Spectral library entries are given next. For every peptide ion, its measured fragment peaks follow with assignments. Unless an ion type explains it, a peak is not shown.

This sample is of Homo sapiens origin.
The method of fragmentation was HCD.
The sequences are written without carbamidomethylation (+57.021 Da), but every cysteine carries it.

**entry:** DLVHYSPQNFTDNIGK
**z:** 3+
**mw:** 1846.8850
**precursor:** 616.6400
ProductMz | Relative intensity | assignment
:-: | :-: | :-:
715.345 | 1.00 | b(6)
647.339 | 0.86 | y(6)
120.082 | 0.58 | immonium F
201.125 | 0.56 | a(2)
546.292 | 0.35 | y(5)
204.136 | 0.34 | y(2)
129.103 | 0.32 | y(1)-H2O
465.248 | 0.32 | b(4)
628.312 | 0.31 | b(5)
226.120 | 0.30 | PQ internal
794.408 | 0.28 | y(7)
697.337 | 0.26 | b(6)-H2O
908.450 | 0.25 | y(8)
431.263 | 0.25 | y(4)
110.072 | 0.24 | immonium H
229.120 | 0.20 | b(2)
237.136 | 0.17 | VH internal
301.131 | 0.15 | HY internal
136.076 | 0.15 | immonium Y
940.449 | 0.15 | b(8)
331.126 | 0.15 | TDN internal
388.165 | 0.13 | HYS internal
147.114 | 0.13 | y(1)
600.320 | 0.11 | a(5)
891.425 | 0.11 | y(8)-NH3
487.232 | 0.10 | VHYS internal
317.220 | 0.10 | y(3)
186.124 | 0.09 | y(2)-H2O
444.212 | 0.09 | TDNI internal
130.087 | 0.08 | y(1)-NH3
234.125 | 0.08 | NF-CO internal
370.152 | 0.08 | HYS-H2O internal
1054.504 | 0.07 | b(9)
400.197 | 0.07 | VHY internal
230.078 | 0.07 | DN internal
273.135 | 0.07 | HY-CO internal
776.402 | 0.04 | y(7)-H2O
687.349 | 0.04 | a(6)
437.253 | 0.04 | a(4)
262.119 | 0.04 | NF internal
How sure: 99%

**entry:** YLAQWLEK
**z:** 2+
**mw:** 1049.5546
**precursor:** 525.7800
ProductMz | Relative intensity | assignment
:-: | :-: | :-:
774.414 | 1.00 | y(6)
249.160 | 0.97 | a(2)
136.076 | 0.65 | immonium Y
277.154 | 0.25 | b(2)
887.496 | 0.13 | y(7)
575.320 | 0.11 | y(4)
703.378 | 0.07 | y(5)
386.182 | 0.06 | AQW internal
686.350 | 0.05 | y(5)-NH3
389.239 | 0.05 | y(3)
147.113 | 0.05 | y(1)
276.155 | 0.04 | y(2)
258.145 | 0.04 | y(2)-H2O
129.102 | 0.04 | y(1)-H2O
499.266 | 0.04 | LAQW internal
130.086 | 0.04 | y(1)-NH3
200.103 | 0.03 | AQ internal
348.191 | 0.03 | b(3)
685.365 | 0.02 | y(5)-H2O
300.171 | 0.02 | WL internal
429.214 | 0.02 | WLE internal
159.092 | 0.01 | immonium W
243.134 | 0.01 | LE internal
How sure: 90%

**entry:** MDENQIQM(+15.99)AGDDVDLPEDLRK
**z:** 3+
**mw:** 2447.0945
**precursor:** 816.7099
ProductMz | Relative intensity | assignment
:-: | :-: | :-:
757.425 | 1.00 | y(6)
379.216 | 0.41 | y(6)^2+
870.509 | 0.29 | y(7)
985.537 | 0.29 | y(8)
416.300 | 0.28 | y(3)
850.902 | 0.27 | y(15)-NH3^2+
247.076 | 0.26 | b(2)
915.953 | 0.19 | y(16)^2+
859.409 | 0.18 | y(15)^2+
618.221 | 0.17 | b(5)
795.382 | 0.15 | y(14)^2+
219.081 | 0.12 | a(2)
359.121 | 0.12 | DEN internal
601.194 | 0.12 | b(5)-NH3
850.409 | 0.11 | y(15)-H2O^2+
435.758 | 0.11 | y(7)^2+
376.116 | 0.11 | b(3)
531.327 | 0.10 | y(4)
490.162 | 0.10 | b(4)
1084.610 | 0.09 | y(9)
721.863 | 0.09 | y(13)^2+
245.078 | 0.08 | DE internal
243.111 | 0.08 | NQ internal
731.307 | 0.08 | b(6)
1199.638 | 0.08 | y(10)
1371.692 | 0.08 | y(12)
1037.507 | 0.07 | y(18)^2+ isotope
714.279 | 0.07 | b(6)-NH3
660.369 | 0.07 | y(5)
354.143 | 0.06 | ENQ-H2O internal
244.094 | 0.06 | EN internal
226.084 | 0.06 | EN-H2O internal
884.459 | 0.06 | y(16)-CH4SO^2+ isotope
686.343 | 0.06 | y(12)^2+
827.414 | 0.06 | y(15)-CH4SO^2+
372.154 | 0.05 | ENQ internal
1442.727 | 0.05 | y(13)
883.956 | 0.05 | y(16)-CH4SO^2+
1037.005 | 0.05 | y(18)^2+
276.103 | 0.05 | QM(+15.99) internal
1159.043 | 0.05 | y(20)^2+
487.181 | 0.05 | DENQ internal
739.414 | 0.04 | y(6)-H2O
542.807 | 0.04 | y(9)^2+
842.344 | 0.04 | b(7)-NH3
242.152 | 0.04 | QI internal
How sure: 99%

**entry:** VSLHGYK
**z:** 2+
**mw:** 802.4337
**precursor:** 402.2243
ProductMz | Relative intensity | assignment
:-: | :-: | :-:
704.372 | 1.00 | y(6)
504.257 | 0.42 | y(4)
617.341 | 0.35 | y(5)
367.198 | 0.30 | y(3)
352.690 | 0.24 | y(6)^2+
159.113 | 0.17 | a(2)
187.108 | 0.14 | b(2)
110.072 | 0.12 | immonium H
309.174 | 0.11 | y(5)^2+
129.102 | 0.10 | y(1)-H2O
338.182 | 0.10 | SLH internal
147.113 | 0.10 | y(1)
252.632 | 0.09 | y(4)^2+
395.204 | 0.08 | SLHG internal
195.088 | 0.08 | HG internal
358.150 | 0.07 | HGY internal
173.128 | 0.07 | SL-CO internal
486.246 | 0.07 | y(4)-H2O
686.360 | 0.06 | y(6)-H2O
251.150 | 0.06 | LH internal
130.086 | 0.06 | y(1)-NH3
320.172 | 0.06 | SLH-H2O internal
308.172 | 0.04 | LHG internal
409.254 | 0.03 | a(4)
494.270 | 0.03 | b(5)
471.233 | 0.03 | LHGY internal
657.334 | 0.03 | b(6)
393.219 | 0.03 | p-H2O^2+
282.181 | 0.02 | b(3)-H2O
437.251 | 0.02 | b(4)
201.123 | 0.02 | SL internal
169.097 | 0.02 | b(2)-H2O
223.156 | 0.02 | LH-CO internal
How sure: 99%

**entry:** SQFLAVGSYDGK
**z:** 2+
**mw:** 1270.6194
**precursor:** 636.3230
ProductMz | Relative intensity | assignment
:-: | :-: | :-:
216.099 | 1.00 | b(2)
796.388 | 0.53 | y(8)
626.276 | 0.47 | y(6)
725.352 | 0.42 | y(7)
1056.543 | 0.38 | y(10)
363.169 | 0.35 | b(3)
909.477 | 0.34 | y(9)
120.082 | 0.27 | immonium F
204.136 | 0.14 | y(2)
319.164 | 0.13 | y(3)
199.072 | 0.11 | b(2)-NH3
482.225 | 0.10 | y(4)
261.161 | 0.09 | FL internal
569.257 | 0.08 | y(5)
332.198 | 0.08 | FLA internal
423.151 | 0.05 | GSYD internal
129.103 | 0.05 | y(1)-H2O
136.077 | 0.04 | immonium Y
233.166 | 0.04 | FL-CO internal
476.257 | 0.03 | b(4)
547.286 | 0.03 | b(5)
346.144 | 0.03 | b(3)-NH3
529.283 | 0.02 | b(5)-H2O
188.104 | 0.02 | a(2)
185.129 | 0.02 | LA internal
130.088 | 0.01 | y(1)-NH3
How sure: 99%

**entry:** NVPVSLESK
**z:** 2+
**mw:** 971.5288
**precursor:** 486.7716
ProductMz | Relative intensity | assignment
:-: | :-: | :-:
186.124 | 1.00 | a(2)
759.425 | 0.90 | y(7)
214.119 | 0.21 | b(2)
563.304 | 0.20 | y(5)
380.216 | 0.14 | y(7)^2+
169.134 | 0.11 | VP-CO internal
234.145 | 0.10 | y(2)
526.287 | 0.07 | PVSLE internal
197.129 | 0.06 | VP internal
662.373 | 0.05 | y(6)
741.415 | 0.03 | y(7)-H2O
201.123 | 0.03 | SL internal
129.102 | 0.03 | y(1)-H2O
284.161 | 0.02 | PVS internal
173.129 | 0.02 | SL-CO internal
345.176 | 0.02 | y(3)-H2O
476.270 | 0.02 | y(4)
363.188 | 0.02 | y(3)
613.317 | 0.02 | PVSLES internal
397.244 | 0.01 | PVSL internal
330.167 | 0.01 | SLE internal
266.151 | 0.01 | PVS-H2O internal
147.113 | 0.01 | y(1)
216.135 | 0.01 | y(2)-H2O
How sure: 99%